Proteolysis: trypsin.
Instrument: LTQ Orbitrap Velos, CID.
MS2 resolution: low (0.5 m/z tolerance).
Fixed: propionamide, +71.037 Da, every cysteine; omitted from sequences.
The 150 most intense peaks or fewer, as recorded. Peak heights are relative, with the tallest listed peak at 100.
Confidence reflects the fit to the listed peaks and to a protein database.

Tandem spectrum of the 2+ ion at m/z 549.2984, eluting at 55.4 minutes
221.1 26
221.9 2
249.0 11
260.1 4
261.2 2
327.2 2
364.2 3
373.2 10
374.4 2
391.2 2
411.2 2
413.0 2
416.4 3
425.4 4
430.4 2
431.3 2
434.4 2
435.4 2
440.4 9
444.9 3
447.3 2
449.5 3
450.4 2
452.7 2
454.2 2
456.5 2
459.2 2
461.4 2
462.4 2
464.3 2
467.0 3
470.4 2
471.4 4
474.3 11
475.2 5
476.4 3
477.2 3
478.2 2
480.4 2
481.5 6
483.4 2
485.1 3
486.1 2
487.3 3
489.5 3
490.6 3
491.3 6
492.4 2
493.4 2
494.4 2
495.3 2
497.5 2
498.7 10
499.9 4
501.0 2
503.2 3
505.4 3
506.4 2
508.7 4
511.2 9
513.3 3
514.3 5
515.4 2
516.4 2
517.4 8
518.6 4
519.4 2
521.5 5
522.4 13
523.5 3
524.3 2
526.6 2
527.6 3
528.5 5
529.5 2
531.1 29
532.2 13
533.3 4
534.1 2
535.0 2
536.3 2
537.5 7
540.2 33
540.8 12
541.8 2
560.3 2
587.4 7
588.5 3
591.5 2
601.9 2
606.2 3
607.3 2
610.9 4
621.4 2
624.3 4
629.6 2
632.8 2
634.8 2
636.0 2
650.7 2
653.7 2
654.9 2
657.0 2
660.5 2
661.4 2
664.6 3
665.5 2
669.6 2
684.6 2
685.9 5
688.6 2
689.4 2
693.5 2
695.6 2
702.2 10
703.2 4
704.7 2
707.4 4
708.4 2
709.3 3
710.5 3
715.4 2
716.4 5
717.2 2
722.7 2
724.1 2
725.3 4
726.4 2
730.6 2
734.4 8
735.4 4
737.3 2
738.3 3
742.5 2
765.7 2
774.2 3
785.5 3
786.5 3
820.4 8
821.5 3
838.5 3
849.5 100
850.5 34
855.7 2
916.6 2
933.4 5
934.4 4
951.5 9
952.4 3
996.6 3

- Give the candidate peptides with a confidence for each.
  TFDM(ox)LTLLK
Certainty: confident, 99%
Not ruled out: nothing close

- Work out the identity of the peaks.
  260.1 y2, 373.2 y3, 474.3 y4, 587.4 y5, 734.4 y6, 849.5 y7, 996.6 y8, 498.7 y8++, 249.0 b2, 511.2 b4, 624.3 b5, 725.3 b6, 838.5 b7, 951.5 b8, 820.4 b7-H2O, 933.4 b8-H2O, 221.1 a2, 540.2 prec-H2O++, 374.4 y3 M+1, 475.2 y4 M+1, 588.5 y5 M+1, 726.4 b6 M+1, 735.4 y6 M+1, 821.5 b7-H2O M+1, 850.5 y7 M+1, 934.4 b8-H2O M+1, 952.4 b8 M+1

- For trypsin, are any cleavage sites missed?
  No, none.

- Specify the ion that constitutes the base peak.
  m/z 849.5 = y7; the last 7 residues (DMLTLLK), charge 1+.

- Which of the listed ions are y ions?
  y2, y3, y4, y5, y6, y7 and y8.

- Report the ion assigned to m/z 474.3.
  What appears at m/z 474.3 is y4, namely the last 4 residues (TLLK), charge 1+.